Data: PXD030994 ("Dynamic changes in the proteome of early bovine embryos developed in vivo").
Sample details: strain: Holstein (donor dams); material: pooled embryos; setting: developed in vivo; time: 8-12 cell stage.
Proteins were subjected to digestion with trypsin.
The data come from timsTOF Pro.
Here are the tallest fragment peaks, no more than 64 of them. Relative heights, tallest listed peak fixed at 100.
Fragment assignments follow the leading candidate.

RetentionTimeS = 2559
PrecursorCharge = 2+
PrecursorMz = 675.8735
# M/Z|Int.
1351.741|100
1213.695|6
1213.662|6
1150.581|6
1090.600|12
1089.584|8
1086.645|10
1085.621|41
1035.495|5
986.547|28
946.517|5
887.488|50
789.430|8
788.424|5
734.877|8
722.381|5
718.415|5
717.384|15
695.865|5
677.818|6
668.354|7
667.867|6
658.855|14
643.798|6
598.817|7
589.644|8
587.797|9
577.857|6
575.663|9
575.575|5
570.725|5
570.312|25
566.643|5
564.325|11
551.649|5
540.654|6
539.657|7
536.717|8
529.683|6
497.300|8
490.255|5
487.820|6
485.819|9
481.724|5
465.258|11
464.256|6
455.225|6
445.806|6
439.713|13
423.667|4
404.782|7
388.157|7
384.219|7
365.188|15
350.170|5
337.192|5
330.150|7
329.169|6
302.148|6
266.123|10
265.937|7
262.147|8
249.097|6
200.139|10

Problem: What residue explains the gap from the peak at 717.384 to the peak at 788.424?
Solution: It works out to 71.040, which fits alanine (A) (residue mass 71.037).

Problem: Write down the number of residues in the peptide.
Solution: Its length is 12 residues.

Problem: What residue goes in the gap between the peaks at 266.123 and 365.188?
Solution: The residue matching the gap of 99.065 is valine (V), residue mass 99.068.

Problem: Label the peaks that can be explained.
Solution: y2+ +SR at 262.147, y4+ +LD at 490.255, y6+ +NI at 717.384, y7+ +A at 788.424, y8+ +V at 887.488, y9+ +V at 986.547, y10+ +V at 1085.621, y11+ +Q at 1213.695, b2+ +HQ at 266.123, b3+ +V at 365.188, b4+ +V at 464.256, b10+ at 1089.584, y11-NH3++ at 598.817, b2-NH3+ at 249.097, a3+ at 337.192, VVAN internal at 384.219

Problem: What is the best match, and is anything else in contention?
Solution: {"HQVVVANILDSR": 0.99}

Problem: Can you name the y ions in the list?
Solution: y2, y4, y6, y7, y8, y9, y10 and y11.

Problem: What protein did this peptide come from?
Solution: Phosphopantothenate--cysteine ligase (PPCS, A0A3S5ZP75), residues 252 to 263.

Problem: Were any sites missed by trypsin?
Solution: There are none.